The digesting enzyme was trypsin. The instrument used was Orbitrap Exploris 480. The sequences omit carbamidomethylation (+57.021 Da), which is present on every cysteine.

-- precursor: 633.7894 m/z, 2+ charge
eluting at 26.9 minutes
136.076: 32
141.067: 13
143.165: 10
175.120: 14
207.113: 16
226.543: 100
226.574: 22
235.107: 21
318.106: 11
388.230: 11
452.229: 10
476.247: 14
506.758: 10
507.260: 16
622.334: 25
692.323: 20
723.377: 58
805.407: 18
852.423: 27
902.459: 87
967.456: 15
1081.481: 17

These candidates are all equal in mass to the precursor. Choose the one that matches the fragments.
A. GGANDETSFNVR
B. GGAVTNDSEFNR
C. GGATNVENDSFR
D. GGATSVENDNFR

The answer is A. Count of matched b and y ions: 7 for A, 2 for B, 2 for C and 2 for D.

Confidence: 99%
Peak assignments: y1 at 175.120; y3 at 388.230; y5 at 622.334; y6 at 723.377; y7 at 852.423; y8 at 967.456; y9 at 1081.481